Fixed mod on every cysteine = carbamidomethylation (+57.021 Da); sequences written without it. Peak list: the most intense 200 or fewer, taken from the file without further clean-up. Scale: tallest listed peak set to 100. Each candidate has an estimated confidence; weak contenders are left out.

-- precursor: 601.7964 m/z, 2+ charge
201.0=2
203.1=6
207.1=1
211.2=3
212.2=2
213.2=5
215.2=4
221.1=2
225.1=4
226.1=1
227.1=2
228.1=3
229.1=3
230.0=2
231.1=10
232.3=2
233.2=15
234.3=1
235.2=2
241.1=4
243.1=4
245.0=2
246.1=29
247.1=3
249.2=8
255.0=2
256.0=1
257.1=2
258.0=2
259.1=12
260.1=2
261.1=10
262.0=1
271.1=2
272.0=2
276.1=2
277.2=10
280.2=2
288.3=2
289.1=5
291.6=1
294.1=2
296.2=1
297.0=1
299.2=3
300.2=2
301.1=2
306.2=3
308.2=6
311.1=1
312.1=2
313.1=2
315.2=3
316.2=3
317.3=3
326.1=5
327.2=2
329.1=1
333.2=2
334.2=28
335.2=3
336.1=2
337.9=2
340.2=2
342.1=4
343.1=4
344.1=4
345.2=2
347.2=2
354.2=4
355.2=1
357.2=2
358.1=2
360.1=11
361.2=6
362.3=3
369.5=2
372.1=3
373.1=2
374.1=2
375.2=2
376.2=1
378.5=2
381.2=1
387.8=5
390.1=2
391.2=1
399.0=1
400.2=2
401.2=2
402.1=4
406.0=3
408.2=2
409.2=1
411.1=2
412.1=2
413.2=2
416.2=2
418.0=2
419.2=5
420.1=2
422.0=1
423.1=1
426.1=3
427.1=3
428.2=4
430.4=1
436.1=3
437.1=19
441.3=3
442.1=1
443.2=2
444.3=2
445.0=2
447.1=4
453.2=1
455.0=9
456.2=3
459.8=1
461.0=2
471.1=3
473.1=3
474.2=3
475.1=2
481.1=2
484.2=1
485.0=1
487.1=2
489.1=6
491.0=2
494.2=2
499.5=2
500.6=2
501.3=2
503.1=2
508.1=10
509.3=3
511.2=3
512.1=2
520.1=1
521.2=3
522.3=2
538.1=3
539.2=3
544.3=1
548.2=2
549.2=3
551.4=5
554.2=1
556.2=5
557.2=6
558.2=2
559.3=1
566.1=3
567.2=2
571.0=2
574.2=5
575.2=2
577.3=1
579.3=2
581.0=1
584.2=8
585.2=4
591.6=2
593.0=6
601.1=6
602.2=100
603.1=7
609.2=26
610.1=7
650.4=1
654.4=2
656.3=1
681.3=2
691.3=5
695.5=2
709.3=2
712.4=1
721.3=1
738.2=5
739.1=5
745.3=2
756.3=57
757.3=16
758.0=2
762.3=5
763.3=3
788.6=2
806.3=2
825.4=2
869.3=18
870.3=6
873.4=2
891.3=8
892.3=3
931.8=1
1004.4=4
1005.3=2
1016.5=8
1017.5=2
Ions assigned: y2 +AR = 246.1, y3 +D = 361.2, y4 +F = 508.1, y5 +T = 609.2, y6 +F = 756.3, y7 +L = 869.3, y8 +F = 1016.5, b3 +GEF = 334.2, b4 +L = 447.1, a4 = 419.2, parent-18^2 = 593.0, y4 M+1 = 509.3, y5 M+1 = 610.1, y6 M+1 = 757.3, y7 M+1 = 870.3, y8 M+1 = 1017.5
Plausible peptides: {"GEFLFTFDAR": "high"}
Mods: none
Molecular formula: C57H79N13O16
Protein's organism: Bacillus subtilis
Order taken from the database: G1-E2, A9-R10

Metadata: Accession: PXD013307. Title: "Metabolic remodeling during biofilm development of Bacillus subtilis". Sample organism: Bacillus subtilis subsp. subtilis NCIB 3610 = ATCC 6051 = DSM 10. Sample details: strain: NCIB 3610; material: pellicle biofilm cells; time: 28 h. Proteins were cut into peptides with trypsin. Fragmentation mode: HCD. Expect fragment mass errors of up to 0.5 m/z.